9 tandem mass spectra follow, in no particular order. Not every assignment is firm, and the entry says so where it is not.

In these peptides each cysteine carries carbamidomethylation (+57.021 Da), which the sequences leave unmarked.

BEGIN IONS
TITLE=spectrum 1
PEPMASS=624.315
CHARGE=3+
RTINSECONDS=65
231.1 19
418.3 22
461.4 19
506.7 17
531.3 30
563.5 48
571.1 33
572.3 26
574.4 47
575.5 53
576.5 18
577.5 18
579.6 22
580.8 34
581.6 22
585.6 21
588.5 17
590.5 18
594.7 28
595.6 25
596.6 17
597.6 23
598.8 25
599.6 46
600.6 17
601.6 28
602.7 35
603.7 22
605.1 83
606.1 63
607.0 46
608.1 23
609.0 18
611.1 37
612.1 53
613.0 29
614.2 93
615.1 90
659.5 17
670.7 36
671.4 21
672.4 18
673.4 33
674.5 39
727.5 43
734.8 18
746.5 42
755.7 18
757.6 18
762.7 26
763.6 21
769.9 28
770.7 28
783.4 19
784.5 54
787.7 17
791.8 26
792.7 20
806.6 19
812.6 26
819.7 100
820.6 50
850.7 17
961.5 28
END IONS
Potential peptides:
1. EMHGVPVVYLSQLNER (weak)
Ions assigned: y_3 = 418.3, b_9^2 = 506.7, y_4 = 531.3, b_10^2 = 563.5, y_10^2 = 611.1, y_11^2 or y_5 = 659.5, b_12^2 = 670.7, b_13^2 = 727.5, y_6 = 746.5, b_14^2 = 784.5

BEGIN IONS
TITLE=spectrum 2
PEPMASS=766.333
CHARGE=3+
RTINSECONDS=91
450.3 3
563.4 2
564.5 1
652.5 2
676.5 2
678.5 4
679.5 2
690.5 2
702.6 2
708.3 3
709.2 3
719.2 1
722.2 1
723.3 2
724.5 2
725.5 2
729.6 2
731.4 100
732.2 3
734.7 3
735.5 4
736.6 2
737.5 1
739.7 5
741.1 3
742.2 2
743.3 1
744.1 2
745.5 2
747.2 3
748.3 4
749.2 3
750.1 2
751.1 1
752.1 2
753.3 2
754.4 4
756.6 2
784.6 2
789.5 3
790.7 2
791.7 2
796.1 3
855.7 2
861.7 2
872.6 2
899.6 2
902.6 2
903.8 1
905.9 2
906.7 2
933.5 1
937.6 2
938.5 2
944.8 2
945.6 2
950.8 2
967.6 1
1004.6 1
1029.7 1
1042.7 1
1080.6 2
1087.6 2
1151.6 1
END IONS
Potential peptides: no confident match

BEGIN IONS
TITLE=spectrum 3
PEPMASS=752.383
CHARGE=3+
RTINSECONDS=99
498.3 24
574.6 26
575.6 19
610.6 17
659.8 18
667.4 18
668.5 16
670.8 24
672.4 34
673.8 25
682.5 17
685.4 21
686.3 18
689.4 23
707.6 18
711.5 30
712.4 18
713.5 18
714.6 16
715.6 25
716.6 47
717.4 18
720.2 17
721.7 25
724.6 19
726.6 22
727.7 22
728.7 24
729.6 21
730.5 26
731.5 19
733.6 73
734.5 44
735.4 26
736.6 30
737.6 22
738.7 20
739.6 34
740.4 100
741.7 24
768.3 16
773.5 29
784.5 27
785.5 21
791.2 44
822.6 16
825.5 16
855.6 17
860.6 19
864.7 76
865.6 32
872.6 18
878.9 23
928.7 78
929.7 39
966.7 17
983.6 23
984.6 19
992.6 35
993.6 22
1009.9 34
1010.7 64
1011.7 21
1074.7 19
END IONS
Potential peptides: unknown

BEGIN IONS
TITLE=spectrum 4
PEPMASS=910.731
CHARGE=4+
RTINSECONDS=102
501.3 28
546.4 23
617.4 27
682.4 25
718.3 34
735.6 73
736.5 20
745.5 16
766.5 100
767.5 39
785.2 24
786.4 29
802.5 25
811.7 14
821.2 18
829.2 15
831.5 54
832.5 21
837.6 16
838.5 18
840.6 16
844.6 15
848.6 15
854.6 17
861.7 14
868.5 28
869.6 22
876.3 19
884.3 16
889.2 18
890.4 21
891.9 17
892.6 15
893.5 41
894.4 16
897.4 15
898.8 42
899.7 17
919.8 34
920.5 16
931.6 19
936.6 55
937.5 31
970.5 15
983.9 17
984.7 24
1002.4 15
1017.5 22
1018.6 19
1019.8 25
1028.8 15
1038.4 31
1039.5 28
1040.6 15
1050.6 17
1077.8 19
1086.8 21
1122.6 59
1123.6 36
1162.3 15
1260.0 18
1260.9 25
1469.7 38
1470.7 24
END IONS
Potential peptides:
1. (pyro)-QAGEPLGISVWPVGLDAEPTAVPVQQSVITAEIER (strong)
Intensity explained: 27%
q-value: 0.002
Order taken from the database: Q1-V13, G14-D16, P19-A21, P23-Q26, S27-V28, E32-R35
Ions assigned: y_4 = 546.4, y_5 = 617.4, y_6 = 718.3, y_13^2 = 735.6, y_14^2 = 785.2, y_7 = 831.5, y_7 13C = 832.5, b_17^2 = 837.6, y_17^2 = 919.8, y_18^2 = 983.9, y_9 = 1017.5, y_19^2 = 1019.8, y_22^2 = 1162.3, y_13 = 1469.7, y_13 13C = 1470.7

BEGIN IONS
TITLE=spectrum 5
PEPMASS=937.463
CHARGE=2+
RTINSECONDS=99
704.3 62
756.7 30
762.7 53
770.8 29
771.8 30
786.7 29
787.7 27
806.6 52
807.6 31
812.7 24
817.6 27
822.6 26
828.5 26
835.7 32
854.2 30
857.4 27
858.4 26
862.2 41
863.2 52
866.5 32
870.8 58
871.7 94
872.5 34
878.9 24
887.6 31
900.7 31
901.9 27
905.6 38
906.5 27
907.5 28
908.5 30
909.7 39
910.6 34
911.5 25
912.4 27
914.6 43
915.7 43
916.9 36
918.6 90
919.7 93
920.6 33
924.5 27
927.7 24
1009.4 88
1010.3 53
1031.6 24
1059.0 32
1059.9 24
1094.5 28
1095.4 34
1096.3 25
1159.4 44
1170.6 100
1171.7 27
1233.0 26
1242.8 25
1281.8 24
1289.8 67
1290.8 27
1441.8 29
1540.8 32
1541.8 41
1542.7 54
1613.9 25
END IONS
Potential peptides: unidentified

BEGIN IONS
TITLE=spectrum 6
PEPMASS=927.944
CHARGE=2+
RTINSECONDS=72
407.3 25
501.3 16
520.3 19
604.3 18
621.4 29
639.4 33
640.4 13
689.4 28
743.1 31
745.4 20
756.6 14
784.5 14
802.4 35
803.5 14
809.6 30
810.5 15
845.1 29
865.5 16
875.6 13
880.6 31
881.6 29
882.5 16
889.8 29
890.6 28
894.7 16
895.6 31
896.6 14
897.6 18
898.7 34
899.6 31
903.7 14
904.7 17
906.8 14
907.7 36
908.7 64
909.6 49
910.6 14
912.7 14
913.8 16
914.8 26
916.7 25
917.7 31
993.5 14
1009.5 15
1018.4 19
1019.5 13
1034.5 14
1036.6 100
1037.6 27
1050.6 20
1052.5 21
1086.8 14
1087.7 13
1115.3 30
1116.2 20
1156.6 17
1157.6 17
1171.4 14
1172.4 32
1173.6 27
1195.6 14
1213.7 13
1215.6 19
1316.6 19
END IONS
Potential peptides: none found

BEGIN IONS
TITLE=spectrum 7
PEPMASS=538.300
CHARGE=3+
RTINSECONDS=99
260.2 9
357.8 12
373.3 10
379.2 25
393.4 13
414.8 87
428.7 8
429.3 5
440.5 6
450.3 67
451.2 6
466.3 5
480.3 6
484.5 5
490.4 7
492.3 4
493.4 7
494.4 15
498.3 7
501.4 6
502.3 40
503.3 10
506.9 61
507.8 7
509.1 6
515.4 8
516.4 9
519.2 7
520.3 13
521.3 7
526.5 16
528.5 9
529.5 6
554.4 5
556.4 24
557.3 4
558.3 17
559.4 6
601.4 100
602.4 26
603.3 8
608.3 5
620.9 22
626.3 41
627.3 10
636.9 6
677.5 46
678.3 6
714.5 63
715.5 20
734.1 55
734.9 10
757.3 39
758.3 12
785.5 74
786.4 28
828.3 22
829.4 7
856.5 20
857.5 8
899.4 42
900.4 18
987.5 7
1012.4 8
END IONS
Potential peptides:
1. PLDATQMAALVELLK (strong)
Intensity explained: 85%
Order taken from the database: P1-T5
Ions assigned: y_2 = 260.2, y_6^2 = 357.8, y_3 = 373.3, b_7^2 or b_4-H2O = 379.2, y_7^2 = 393.4, b_8^2 = 414.8, y_8^2 = 428.7, b_9^2 = 450.3, b_5-H2O = 480.3, y_9^2 = 494.4, b_5 = 498.3, y_4 = 502.3, y_4 13C = 503.3, b_10^2 = 506.9, b_11^2 = 556.4, y_10^2 = 558.3, y_5 = 601.4, y_5 13C = 602.4, b_6-H2O = 608.3, b_12^2 = 620.9, b_6 = 626.3, b_6 13C = 627.3, b_13^2 = 677.5, y_6 = 714.5, y_6 13C = 715.5, b_14^2 = 734.1, b_7 = 757.3, y_7 = 785.5, y_7 13C = 786.4, b_8 = 828.3, b_8 13C = 829.4, y_8 = 856.5, y_8 13C = 857.5, b_9 = 899.4, b_9 13C = 900.4, y_9 = 987.5, b_10 = 1012.4

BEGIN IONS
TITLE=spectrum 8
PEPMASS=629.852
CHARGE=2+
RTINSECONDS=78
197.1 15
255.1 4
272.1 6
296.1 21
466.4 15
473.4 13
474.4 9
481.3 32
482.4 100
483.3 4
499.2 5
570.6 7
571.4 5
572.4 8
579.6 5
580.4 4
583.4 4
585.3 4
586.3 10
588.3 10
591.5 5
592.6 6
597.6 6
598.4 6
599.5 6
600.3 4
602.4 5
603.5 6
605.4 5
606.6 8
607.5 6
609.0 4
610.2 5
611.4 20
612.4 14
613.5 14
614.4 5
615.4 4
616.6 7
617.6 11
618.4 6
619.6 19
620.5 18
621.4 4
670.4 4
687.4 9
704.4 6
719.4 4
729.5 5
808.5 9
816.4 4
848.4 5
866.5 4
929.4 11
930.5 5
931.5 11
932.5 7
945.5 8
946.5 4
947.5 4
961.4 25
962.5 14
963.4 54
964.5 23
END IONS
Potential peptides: unidentified

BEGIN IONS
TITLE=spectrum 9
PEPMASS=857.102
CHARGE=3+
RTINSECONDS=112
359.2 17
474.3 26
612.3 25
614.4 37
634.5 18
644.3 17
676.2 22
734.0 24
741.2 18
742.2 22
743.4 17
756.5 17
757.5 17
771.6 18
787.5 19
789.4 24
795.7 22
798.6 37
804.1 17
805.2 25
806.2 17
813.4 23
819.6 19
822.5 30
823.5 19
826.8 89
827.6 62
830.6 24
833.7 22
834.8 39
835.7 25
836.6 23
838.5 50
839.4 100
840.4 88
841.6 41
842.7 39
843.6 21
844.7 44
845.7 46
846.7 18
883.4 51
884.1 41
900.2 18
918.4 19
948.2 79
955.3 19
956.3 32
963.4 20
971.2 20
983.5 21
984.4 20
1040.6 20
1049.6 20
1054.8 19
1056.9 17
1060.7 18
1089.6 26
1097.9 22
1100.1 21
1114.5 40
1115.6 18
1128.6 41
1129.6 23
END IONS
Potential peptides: unknown

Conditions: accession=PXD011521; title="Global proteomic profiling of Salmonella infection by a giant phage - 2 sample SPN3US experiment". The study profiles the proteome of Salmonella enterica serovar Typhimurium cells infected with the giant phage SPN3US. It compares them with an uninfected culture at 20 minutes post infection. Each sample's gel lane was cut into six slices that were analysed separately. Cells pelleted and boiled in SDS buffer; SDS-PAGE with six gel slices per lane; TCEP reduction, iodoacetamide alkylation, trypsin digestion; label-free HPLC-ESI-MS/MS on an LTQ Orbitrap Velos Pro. Proteolytic enzyme: trypsin. Acquisition was done on LTQ Orbitrap Velos. Low-resolution MS/MS; allow 0.5 m/z on fragment masses.